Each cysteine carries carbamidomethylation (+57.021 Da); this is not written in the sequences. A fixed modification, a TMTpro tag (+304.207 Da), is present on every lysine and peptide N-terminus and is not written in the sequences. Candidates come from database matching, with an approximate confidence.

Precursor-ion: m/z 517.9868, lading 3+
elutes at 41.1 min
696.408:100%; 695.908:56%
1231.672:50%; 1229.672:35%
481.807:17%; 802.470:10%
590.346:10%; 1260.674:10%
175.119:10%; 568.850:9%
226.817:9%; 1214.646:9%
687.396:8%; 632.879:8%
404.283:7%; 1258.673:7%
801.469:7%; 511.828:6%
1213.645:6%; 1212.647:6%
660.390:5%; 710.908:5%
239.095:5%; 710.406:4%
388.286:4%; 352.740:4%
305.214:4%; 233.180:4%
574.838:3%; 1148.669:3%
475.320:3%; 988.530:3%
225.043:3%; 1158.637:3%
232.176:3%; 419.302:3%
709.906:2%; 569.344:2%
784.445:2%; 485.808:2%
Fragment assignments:
m/z 175.119: y1 +R
m/z 481.807: y5²⁺
m/z 1148.669: y7 +AD
m/z 574.838: y7²⁺
m/z 404.283: b1 +V
m/z 475.320: b2 +A
m/z 590.346: b3 +D
m/z 511.828: b4²⁺ +K
m/z 568.850: b5²⁺ +N
m/z 632.879: b6²⁺ +Q
m/z 305.214: whole tag
Top hit: VADKNQLR
Match confidence: near certain
Alternatives: -
Monoisotopic mass: 1550.9390 Da; Share of listed intensity explained: 18%; Bonds covered: 7 of 7; Observed mass: 1550.939 Da; Order taken from the database: none

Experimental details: Peptides were produced with trypsin as the protease. Measured on Orbitrap Fusion Lumos.